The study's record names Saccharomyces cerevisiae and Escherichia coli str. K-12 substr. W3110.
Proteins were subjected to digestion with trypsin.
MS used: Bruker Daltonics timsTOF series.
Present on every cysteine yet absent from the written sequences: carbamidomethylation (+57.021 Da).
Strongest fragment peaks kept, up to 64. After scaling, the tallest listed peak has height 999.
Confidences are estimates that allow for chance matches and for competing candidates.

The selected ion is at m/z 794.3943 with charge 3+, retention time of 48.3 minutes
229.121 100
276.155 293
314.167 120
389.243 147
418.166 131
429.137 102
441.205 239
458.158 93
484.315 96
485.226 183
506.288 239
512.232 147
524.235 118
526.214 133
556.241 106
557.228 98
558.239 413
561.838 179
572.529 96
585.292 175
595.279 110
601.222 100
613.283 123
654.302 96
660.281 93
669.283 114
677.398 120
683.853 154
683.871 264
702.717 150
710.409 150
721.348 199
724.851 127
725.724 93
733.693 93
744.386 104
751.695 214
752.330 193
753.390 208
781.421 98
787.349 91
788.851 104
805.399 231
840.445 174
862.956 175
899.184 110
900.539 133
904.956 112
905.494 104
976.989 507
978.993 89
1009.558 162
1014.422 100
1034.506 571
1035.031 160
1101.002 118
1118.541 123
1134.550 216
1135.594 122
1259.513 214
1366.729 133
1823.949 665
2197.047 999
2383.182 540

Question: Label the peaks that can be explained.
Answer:
| m/z | ion |
|---|---|
| 276.155 | y2 +EK |
| 389.243 | y3 +I |
| 710.409 | y6 +LHA |
| 1009.558 | y9 +GEI |
| 561.838 | y10²⁺ +L |
| 805.399 | y14²⁺ |
| 1823.949 | y16 +TL |
| 976.989 | y17²⁺ +E |
| 1034.506 | y18²⁺ +D |
| 2197.047 | y19 +E |
| 1134.550 | y20²⁺ +A |
| 314.167 | b3 +LAE |
| 558.239 | b5 +DE |
| 1259.513 | b11 |

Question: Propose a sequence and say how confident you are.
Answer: LAEDETLDENELGEILHAIEK (confidence 99%)

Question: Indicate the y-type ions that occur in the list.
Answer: y2, y3, y6, y9, y10, y14, y16, y17, y18, y19 and y20.

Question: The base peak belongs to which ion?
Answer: m/z 2197.047 is assigned as y19, that is, the last 19 residues (EDETLDENELGEILHAIEK), charge 1+.